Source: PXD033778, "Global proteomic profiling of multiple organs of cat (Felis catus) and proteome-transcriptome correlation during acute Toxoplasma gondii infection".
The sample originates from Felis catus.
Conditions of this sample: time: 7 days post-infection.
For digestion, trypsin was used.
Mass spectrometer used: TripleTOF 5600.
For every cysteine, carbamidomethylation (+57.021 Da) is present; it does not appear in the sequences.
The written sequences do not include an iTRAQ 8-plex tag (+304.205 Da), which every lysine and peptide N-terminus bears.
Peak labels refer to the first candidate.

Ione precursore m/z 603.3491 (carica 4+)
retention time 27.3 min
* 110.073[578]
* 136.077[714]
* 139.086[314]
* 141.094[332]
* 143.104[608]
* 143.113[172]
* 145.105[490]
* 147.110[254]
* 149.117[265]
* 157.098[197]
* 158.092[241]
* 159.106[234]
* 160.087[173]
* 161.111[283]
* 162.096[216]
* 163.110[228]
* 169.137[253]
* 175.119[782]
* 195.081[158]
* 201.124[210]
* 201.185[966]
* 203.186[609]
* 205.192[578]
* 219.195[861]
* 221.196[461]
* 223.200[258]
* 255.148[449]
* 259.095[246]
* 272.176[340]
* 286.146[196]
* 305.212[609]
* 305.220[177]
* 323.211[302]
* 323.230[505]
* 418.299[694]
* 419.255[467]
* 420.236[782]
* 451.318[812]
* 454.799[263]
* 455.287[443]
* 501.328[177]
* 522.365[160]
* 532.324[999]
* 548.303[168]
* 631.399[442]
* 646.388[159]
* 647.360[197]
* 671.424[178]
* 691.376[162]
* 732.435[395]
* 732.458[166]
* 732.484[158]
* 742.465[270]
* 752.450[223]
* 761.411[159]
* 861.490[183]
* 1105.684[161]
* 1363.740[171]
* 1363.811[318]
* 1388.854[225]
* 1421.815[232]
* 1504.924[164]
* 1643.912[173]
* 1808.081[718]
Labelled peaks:
| m/z | ion |
|---|---|
| 175.119 | y1+ |
| 272.176 | y2+ |
| 532.324 | y4+ |
| 631.399 | y5+ |
| 732.435 | y6+ |
| 861.490 | y7+ |
| 419.255 | b1+ |
| 454.799 | b3++ |
| 1363.811 | b8+ |
| 158.092 | y1-NH3+ |
| 255.148 | y2-NH3+ |
| 305.212 | intact tag |
Top candidate: NGKPVTTGVSETVFLPR
Conf.: 99%
Elemental formula: C94[13C]14H180N28[15N]2O31 | Calculated monoisotopic mass: 2409.3841 Da | Precursor mass error: -7.0 ppm | Intensity explained: 24% | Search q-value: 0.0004 | Residues whose order the peaks leave open: G2-K3, P4-G8, V9-S10, F14-L15